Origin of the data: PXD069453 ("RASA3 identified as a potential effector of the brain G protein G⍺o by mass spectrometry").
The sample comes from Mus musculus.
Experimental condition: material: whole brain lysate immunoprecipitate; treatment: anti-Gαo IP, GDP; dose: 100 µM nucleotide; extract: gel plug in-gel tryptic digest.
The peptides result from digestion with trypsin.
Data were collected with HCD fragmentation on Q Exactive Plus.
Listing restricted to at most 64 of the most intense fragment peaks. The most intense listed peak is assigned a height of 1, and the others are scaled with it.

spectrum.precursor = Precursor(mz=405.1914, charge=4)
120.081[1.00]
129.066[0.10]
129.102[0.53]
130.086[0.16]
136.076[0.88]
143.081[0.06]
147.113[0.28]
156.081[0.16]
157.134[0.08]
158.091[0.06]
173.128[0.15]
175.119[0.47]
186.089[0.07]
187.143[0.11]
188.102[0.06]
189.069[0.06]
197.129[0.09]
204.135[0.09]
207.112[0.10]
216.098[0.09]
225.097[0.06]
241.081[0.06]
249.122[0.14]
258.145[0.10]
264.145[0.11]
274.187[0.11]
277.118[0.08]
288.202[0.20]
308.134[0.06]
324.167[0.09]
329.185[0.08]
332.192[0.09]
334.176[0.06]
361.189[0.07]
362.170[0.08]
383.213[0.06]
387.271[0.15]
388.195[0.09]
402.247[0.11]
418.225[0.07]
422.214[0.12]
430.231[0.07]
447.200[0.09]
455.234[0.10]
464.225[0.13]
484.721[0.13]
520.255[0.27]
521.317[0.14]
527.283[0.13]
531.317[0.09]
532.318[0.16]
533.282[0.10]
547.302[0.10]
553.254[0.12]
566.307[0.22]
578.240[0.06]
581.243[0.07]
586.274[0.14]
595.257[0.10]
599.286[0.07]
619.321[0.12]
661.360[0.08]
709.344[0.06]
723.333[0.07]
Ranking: {"NTLSSFSSAHMGGHGK": 0.99}
Modified residues: none; Molecular formula: C67H104N22O23S; Theoretical neutral mass: 1616.7365 Da; Error: -0.0 ppm; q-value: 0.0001; Protein match: Myotubularin-related protein 5 (Sbf1, Q6ZPE2); Protein's organism: Mus musculus; Precursor neutral mass: 1616.736 Da; Order not fixed by the main ion series: N1-T2, S4-F6, S7-A9, G12-H14
Interpreted peaks:
120.081[1.00] [immonium F]
129.066[0.10] [unassigned]
129.102[0.53] [y1-H2O]
130.086[0.16] [y1-NH3]
136.076[0.88] [unassigned]
143.081[0.06] [unassigned]
147.113[0.28] [y1]
156.081[0.16] [unassigned]
157.134[0.08] [unassigned]
158.091[0.06] [unassigned]
173.128[0.15] [unassigned]
175.119[0.47] [unassigned]
186.089[0.07] [unassigned]
187.143[0.11] [unassigned]
188.102[0.06] [a2]
189.069[0.06] [unassigned]
197.129[0.09] [unassigned]
204.135[0.09] [y2]
207.112[0.10] [unassigned]
216.098[0.09] [b2]
225.097[0.06] [unassigned]
241.081[0.06] [unassigned]
249.122[0.14] [unassigned]
258.145[0.10] [unassigned]
264.145[0.11] [unassigned]
274.187[0.11] [unassigned]
277.118[0.08] [unassigned]
288.202[0.20] [unassigned]
308.134[0.06] [unassigned]
324.167[0.09] [y3-NH3]
329.185[0.08] [b3]
332.192[0.09] [unassigned]
334.176[0.06] [unassigned]
361.189[0.07] [unassigned]
362.170[0.08] [y7 2+]
383.213[0.06] [unassigned]
387.271[0.15] [unassigned]
388.195[0.09] [unassigned]
402.247[0.11] [unassigned]
418.225[0.07] [unassigned]
422.214[0.12] [unassigned]
430.231[0.07] [unassigned]
447.200[0.09] [unassigned]
455.234[0.10] [y5]
464.225[0.13] [unassigned]
484.721[0.13] [y10 2+]
520.255[0.27] [unassigned]
521.317[0.14] [unassigned]
527.283[0.13] [unassigned]
531.317[0.09] [unassigned]
532.318[0.16] [unassigned]
533.282[0.10] [unassigned]
547.302[0.10] [unassigned]
553.254[0.12] [unassigned]
566.307[0.22] [unassigned]
578.240[0.06] [unassigned]
581.243[0.07] [unassigned]
586.274[0.14] [y6]
595.257[0.10] [unassigned]
599.286[0.07] [unassigned]
619.321[0.12] [unassigned]
661.360[0.08] [unassigned]
709.344[0.06] [unassigned]
723.333[0.07] [y7]